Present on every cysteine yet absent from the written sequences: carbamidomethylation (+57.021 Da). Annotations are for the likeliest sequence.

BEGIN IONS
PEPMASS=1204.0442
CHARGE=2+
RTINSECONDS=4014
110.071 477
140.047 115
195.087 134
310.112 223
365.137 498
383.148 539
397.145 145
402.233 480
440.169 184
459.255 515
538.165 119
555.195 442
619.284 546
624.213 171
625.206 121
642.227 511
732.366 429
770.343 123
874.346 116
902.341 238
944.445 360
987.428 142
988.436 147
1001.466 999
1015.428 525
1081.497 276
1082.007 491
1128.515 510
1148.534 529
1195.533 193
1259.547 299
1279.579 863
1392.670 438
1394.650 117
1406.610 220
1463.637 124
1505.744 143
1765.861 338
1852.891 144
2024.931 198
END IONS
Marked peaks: 110.071 H immonium | 195.087 internal HG | 310.112 internal HGD | 365.137 b(3)-18 | 383.148 b(3) | 397.145 internal HGDS | 402.233 y(4) | 440.169 b(4) | 459.255 y(5) | 538.165 b(5)-17 | 555.195 b(5) | 619.284 y(6) | 624.213 b(6)-18 | 625.206 b(6)-17 | 642.227 b(6) | 732.366 y(7) | 874.346 a(8) | 902.341 b(8) | 944.445 y(9) | 987.428 a(9) | 988.436 a(9) 13C | 1001.466 y(10) | 1015.428 b(9) | 1081.497 y(20)^2 | 1082.007 y(20)^2 13C | 1128.515 b(10) | 1148.534 y(11) | 1195.533 precursor-17^2 | 1259.547 b(11) | 1279.579 y(12) | 1392.670 y(13) | 1406.610 b(12) | 1463.637 b(13) | 1505.744 y(14) | 1765.861 y(16) | 1852.891 y(17) | 2024.931 y(19)
Candidate: NMHGDSPYLIMFGPDICGPGTK (secure)
Modifications: only the fixed ones
Calculated mass: 2406.0807 Da
Intensity explained: 97%
Cleavages seen: 15 of 21
Protein match: Calreticulin (LOC116307343, A0A6P8J0L6)

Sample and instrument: This sample is of Actinia fragacea origin. Recorded for this sample: material: nematocysts; extract: SDT buffer protein extract, trypsin digest. Protease: trypsin. Acquisition was done on Q Exactive HF.